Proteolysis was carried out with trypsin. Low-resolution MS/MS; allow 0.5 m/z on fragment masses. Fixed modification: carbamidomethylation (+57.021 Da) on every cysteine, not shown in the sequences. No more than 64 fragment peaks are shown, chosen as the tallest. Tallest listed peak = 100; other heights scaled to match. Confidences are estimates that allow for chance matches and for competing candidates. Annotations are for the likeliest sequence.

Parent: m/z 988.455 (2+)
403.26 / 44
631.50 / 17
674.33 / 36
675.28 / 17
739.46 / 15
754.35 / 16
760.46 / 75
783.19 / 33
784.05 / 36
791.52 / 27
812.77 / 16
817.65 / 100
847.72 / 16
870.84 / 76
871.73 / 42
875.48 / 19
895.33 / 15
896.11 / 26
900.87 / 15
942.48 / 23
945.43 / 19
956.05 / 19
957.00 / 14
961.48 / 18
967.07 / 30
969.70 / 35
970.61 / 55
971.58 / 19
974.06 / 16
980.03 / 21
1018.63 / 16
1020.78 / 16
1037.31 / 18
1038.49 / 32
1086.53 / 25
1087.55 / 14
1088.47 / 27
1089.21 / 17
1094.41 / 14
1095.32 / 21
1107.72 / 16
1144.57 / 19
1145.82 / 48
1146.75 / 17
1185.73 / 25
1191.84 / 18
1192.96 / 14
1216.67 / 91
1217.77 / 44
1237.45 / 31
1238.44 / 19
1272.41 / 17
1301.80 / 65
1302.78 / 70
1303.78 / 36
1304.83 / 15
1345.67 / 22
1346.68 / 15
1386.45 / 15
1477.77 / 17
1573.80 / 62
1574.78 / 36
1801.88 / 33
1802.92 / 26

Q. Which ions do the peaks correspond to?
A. 403.26 is y3 +LDR, 631.50 is y5 +LD, 760.46 is y6 +E, 875.48 is y7 +D, 1038.49 is y8 +Y, 1185.73 is y9 +F, 1477.77 is y11 +YE, 739.46 is y11++, 817.65 is y12++ +R, 791.52 is b6, 1216.67 is b9 +FYD, 1345.67 is b10 +E, 1573.80 is b12 +LD, 1801.88 is b14 +LD, 1217.77 is b9 isotope, 1346.68 is b10 isotope, 1574.78 is b12 isotope, 1802.92 is b14 isotope

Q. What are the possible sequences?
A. INDRYEFYDELDLDR
Estimated probability: 0.99
Alternatives: none

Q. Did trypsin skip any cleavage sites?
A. n = 1; after R4.

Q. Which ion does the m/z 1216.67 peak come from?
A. Assignment for m/z 1216.67: b9, i.e. the first 9 residues (INDRYEFYD), charge 1+.